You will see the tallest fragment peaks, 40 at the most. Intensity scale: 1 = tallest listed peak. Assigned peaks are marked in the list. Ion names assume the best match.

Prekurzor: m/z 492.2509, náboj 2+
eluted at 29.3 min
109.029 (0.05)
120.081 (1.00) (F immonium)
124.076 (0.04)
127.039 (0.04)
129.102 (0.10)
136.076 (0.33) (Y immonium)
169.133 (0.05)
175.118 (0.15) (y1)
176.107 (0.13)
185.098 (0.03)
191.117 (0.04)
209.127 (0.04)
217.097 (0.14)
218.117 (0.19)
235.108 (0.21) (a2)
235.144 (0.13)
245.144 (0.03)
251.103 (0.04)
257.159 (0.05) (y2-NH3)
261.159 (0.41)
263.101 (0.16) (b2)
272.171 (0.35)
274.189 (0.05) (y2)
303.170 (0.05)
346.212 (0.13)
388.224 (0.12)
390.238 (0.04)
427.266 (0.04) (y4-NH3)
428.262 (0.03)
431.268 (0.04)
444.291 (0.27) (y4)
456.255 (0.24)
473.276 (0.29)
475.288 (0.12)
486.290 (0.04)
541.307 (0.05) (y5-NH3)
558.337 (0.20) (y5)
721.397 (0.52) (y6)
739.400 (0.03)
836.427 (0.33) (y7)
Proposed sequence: FDYNGIVR - secure, 99%
PTMs: none; Theoretical neutral mass: 982.4872 Da; Precursor error: +0.0 ppm; Matched intensity: 53%; Bonds covered: 6 of 7; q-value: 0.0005; Termini: one end was not made by the enzyme; Residues whose order the peaks leave open: G5-I6

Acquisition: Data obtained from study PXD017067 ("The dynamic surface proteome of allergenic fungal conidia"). Digestion was done with trypsin. Instrument: Q Exactive.